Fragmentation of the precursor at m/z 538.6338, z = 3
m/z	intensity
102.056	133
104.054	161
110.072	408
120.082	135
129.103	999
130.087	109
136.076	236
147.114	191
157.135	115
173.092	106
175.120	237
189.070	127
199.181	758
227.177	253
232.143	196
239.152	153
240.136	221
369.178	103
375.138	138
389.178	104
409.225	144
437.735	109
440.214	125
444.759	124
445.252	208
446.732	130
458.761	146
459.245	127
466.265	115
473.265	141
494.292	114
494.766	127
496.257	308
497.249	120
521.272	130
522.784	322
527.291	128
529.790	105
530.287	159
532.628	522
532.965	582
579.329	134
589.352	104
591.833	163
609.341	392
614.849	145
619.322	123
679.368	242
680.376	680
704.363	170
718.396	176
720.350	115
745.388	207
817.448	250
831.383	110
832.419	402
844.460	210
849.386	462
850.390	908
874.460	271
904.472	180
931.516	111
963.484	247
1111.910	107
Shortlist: {"QKEALGLGHAIYSAR": "near certain, 99%"}
Modifications: none; Formula: C71H116N22O21; Theoretical neutral mass: 1612.8685 Da; Mass error: +6.8 ppm; Bond coverage: 10 of 14; From protein: UTP--glucose-1-phosphate uridylyltransferase (DEACI_0267, A0A8S0WVJ6); Protein positions: 104-118; Residues whose order the peaks leave open: Q1-K2, G6-L7, Y12-A14
Matched peaks: 102.056 = immonium E; 110.072 = immonium H; 120.082 = b2-H2O²⁺; 136.076 = immonium Y; 175.120 = y1; 239.152 = b2-H2O; 240.136 = b2-NH3; 369.178 = b3-NH3; 409.225 = y7²⁺; 437.735 = y8²⁺; 440.214 = b4-NH3; 458.761 = b9-H2O²⁺; 459.245 = b9-NH3²⁺; 494.766 = b10-NH3²⁺; 496.257 = y4; 522.784 = y10²⁺; 532.628 = precursor-H2O³⁺; 532.965 = precursor-NH3³⁺; 579.329 = y11²⁺; 609.341 = y5; 614.849 = y12²⁺; 679.368 = y13²⁺; 680.376 = y6; 817.448 = y7; 874.460 = y8

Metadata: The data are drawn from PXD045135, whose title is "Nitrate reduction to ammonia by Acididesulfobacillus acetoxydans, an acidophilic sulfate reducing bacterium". The analysed material came from Acididesulfobacillus acetoxydans. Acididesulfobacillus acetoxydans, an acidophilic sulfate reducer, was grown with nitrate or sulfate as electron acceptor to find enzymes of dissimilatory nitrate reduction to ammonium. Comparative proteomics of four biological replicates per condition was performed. Conditions of this sample: strain: DSM 29876; material: cells; medium: anoxic basal medium with glycerol and yeast extract; time: mid-exponential phase; treatment: nitrate as electron acceptor (20 mM nitrate). Digestion was done with trypsin. Peptides were fragmented with HCD and the spectra were recorded on Orbitrap Exploris 480.